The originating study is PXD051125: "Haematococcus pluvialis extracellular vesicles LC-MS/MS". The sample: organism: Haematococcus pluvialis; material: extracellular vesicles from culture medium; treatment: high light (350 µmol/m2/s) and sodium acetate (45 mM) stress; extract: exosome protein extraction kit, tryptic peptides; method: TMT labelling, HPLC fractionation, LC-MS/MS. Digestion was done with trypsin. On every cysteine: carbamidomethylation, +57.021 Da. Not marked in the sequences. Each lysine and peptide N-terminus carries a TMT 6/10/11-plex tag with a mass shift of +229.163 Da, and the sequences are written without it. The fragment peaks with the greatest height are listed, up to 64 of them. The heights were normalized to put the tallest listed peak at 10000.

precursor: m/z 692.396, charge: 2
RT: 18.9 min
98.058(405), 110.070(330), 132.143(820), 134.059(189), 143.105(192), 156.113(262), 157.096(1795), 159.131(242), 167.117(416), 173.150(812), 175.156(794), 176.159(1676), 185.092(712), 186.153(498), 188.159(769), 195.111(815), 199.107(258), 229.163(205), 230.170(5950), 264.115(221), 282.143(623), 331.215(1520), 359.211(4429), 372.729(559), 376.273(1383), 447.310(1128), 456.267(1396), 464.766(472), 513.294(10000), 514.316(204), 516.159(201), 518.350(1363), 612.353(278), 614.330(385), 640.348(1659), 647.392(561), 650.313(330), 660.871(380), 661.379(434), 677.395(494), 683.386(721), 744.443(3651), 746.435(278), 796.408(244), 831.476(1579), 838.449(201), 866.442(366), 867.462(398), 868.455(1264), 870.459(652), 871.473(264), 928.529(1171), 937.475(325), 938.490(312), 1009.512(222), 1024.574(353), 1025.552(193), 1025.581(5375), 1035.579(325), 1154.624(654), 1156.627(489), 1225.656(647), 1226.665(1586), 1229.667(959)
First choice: EPPSPEAAK [secure]
Chemical formula: C56[13C]8H104N12[15N]2O19; Calculated monoisotopic mass: 1382.7811 Da; Share of listed intensity explained: 72%; Observed mass: 1382.777 Da; Order not shown by the fragments: none
Fragment assignments:
internal-PS-CO 157.096
internal-PP-CO 167.117
internal-PS 185.092
internal-PP 195.111
tag ion 230.170
internal-PPS 282.143
a1 331.215
b1 359.211
y5(2+) 372.729
y1 376.273
y2 447.310
b2 456.267
y7(2+) 464.766
y8(2+) 513.294
y3 518.350
a4 612.353
b4 640.348
y4 647.392
p-H2O(2+) 683.386
y5 744.443
y6 831.476
a6 838.449
b6 866.442
y7 928.529
b7 937.475
y8 1025.581